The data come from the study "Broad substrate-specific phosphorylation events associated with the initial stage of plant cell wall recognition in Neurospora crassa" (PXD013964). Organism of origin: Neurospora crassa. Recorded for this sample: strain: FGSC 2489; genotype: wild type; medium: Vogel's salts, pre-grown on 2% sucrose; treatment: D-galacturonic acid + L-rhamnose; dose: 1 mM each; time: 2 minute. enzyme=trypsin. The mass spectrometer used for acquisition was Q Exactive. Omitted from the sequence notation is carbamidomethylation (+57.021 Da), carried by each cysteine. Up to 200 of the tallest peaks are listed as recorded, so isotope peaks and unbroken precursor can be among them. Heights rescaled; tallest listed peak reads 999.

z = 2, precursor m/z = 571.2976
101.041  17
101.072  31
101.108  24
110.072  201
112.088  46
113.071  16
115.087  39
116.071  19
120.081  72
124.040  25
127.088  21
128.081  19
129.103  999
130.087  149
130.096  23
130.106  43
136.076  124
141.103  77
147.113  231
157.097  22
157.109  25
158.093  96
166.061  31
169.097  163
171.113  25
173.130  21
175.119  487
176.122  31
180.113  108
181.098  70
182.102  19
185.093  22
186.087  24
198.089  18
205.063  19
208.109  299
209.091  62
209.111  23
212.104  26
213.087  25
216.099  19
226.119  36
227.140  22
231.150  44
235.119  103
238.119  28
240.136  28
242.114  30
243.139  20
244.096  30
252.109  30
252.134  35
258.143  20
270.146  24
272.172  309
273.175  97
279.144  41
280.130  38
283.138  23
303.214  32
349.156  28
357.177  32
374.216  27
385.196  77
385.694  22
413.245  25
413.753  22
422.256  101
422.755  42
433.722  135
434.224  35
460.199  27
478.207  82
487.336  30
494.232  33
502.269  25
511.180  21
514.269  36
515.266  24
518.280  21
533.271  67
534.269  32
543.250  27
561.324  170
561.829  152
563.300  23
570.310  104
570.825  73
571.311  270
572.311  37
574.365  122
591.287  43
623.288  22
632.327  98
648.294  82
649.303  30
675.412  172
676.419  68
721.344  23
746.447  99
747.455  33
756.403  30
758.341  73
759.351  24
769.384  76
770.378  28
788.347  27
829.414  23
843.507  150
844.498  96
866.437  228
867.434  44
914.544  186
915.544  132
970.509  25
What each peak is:
147.113  y1 +K
518.280  y4 +EIE
632.327  y5 +N
769.384  y6 +H
385.196  y6²⁺
866.437  b7
433.722  b7²⁺
129.103  y1-H2O
130.087  y1-NH3
258.143  y2-H2O
101.108  a1
110.072  imm. H
120.081  imm. F
130.106  y1-H2O iso1
385.694  y6²⁺ iso1
434.224  b7²⁺ iso1
867.434  b7 iso1
Shortlist:
* KFPHNEIEK, 90%
Mods: none; Monoisotopic mass: 1140.5928 Da; Mass error: -10.6 ppm; Backbone bonds with an ion: 5 of 8; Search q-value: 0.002; Precursor neutral mass: 1140.581 Da